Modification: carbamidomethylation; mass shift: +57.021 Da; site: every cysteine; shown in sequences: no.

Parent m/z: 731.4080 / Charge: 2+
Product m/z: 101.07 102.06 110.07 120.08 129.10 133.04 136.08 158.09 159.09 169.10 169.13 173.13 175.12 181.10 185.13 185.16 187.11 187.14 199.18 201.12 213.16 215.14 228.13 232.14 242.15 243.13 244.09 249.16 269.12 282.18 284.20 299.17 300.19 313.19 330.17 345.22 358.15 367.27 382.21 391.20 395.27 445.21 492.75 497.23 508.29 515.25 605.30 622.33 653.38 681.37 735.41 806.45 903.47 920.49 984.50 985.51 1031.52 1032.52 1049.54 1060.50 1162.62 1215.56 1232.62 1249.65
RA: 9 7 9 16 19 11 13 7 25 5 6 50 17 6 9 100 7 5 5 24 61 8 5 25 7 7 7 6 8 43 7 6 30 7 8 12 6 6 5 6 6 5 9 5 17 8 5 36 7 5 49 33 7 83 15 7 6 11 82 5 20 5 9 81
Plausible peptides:
- LVSIENALNYLGR, 99%
Modifications: none
Chemical formula: C65H108N18O20
Calculated mass: 1460.7987 Da
Matched intensity: 79%
Cleavages seen: 11 of 12
Order not fixed by the main ion series: L1-V2
Fragment assignments: {"102.06": "E immonium", "136.08": "Y immonium", "158.09": "y1-NH3+", "169.10": "VS-H2O internal", "173.13": "SI-CO internal", "175.12": "y1+", "185.13": "AL internal", "185.16": "a2+", "187.11": "VS internal", "201.12": "SI internal", "213.16": "b2+", "215.14": "IE-CO internal", "228.13": "LN internal", "232.14": "y2+", "243.13": "IE internal", "244.09": "EN internal", "282.18": "b3-H2O+", "299.17": "NAL internal", "300.19": "b3+", "330.17": "SIE internal", "345.22": "y3+", "391.20": "LNY internal", "508.29": "y4+", "605.30": "y5-NH3+", "622.33": "y5+", "735.41": "y6+", "806.45": "y7+", "903.47": "y8-NH3+", "920.49": "y8+", "1031.52": "y9-H2O+", "1032.52": "y9-NH3+", "1049.54": "y9+", "1162.62": "y10+", "1232.62": "y11-NH3+", "1249.65": "y11+"}

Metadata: The enzyme used for digestion was trypsin. Acquisition: HCD on Q Exactive HF.